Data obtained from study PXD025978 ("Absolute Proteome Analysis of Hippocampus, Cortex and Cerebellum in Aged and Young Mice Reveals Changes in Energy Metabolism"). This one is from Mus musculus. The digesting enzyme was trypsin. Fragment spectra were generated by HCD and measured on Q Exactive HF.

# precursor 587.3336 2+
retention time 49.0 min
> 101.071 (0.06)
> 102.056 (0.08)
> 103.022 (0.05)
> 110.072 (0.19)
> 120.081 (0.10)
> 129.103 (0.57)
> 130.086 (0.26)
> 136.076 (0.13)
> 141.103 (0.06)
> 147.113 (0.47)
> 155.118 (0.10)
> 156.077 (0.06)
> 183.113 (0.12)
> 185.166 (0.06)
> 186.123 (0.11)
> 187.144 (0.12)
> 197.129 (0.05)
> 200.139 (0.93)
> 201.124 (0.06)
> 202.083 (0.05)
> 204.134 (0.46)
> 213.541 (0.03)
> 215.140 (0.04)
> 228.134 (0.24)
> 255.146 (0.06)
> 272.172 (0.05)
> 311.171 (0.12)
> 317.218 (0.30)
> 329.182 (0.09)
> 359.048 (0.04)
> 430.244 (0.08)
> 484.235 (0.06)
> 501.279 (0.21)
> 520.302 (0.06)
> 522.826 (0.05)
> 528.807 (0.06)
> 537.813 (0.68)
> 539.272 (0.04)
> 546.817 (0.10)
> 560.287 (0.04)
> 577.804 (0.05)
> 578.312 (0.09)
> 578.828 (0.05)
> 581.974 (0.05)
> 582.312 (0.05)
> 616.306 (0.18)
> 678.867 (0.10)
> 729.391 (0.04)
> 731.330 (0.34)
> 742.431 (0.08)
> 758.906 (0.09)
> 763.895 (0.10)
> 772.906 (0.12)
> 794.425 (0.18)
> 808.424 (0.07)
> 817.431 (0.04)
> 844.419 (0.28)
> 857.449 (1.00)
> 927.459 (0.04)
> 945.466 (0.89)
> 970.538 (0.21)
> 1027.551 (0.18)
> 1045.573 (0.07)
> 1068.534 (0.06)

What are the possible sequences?
SNLRSLADIGK
P(correct): 99%
Other candidates: none in contention

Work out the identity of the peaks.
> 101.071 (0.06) ?
> 102.056 (0.08) ?
> 103.022 (0.05) ?
> 110.072 (0.19) ?
> 120.081 (0.10) ?
> 129.103 (0.57) y1-H2O+
> 130.086 (0.26) y1-NH3+
> 136.076 (0.13) ?
> 141.103 (0.06) ?
> 147.113 (0.47) y1+
> 155.118 (0.10) ?
> 156.077 (0.06) ?
> 183.113 (0.12) ?
> 185.166 (0.06) ?
> 186.123 (0.11) y2-H2O+
> 187.144 (0.12) ?
> 197.129 (0.05) ?
> 200.139 (0.93) ?
> 201.124 (0.06) ?
> 202.083 (0.05) b2+
> 204.134 (0.46) y2+
> 213.541 (0.03) ?
> 215.140 (0.04) ?
> 228.134 (0.24) ?
> 255.146 (0.06) ?
> 272.172 (0.05) ?
> 311.171 (0.12) ?
> 317.218 (0.30) y3+
> 329.182 (0.09) ?
> 359.048 (0.04) ?
> 430.244 (0.08) ?
> 484.235 (0.06) ?
> 501.279 (0.21) ?
> 520.302 (0.06) ?
> 522.826 (0.05) ?
> 528.807 (0.06) ?
> 537.813 (0.68) ?
> 539.272 (0.04) ?
> 546.817 (0.10) ?
> 560.287 (0.04) ?
> 577.804 (0.05) ?
> 578.312 (0.09) ?
> 578.828 (0.05) ?
> 581.974 (0.05) ?
> 582.312 (0.05) ?
> 616.306 (0.18) ?
> 678.867 (0.10) ?
> 729.391 (0.04) ?
> 731.330 (0.34) ?
> 742.431 (0.08) ?
> 758.906 (0.09) ?
> 763.895 (0.10) ?
> 772.906 (0.12) ?
> 794.425 (0.18) ?
> 808.424 (0.07) ?
> 817.431 (0.04) ?
> 844.419 (0.28) ?
> 857.449 (1.00) b8+
> 927.459 (0.04) ?
> 945.466 (0.89) ?
> 970.538 (0.21) b9+
> 1027.551 (0.18) b10+
> 1045.573 (0.07) ?
> 1068.534 (0.06) ?
Apparently also in the isolation window: NITLDDASAPR/2 at m/z 586.80, with b2+ 228.134, y2+ 272.172, b3+ 329.182, y4+ 430.244, y5+ 501.279, y6+ 616.306, y7+ 731.330, y8+ 844.419, y9+ 945.466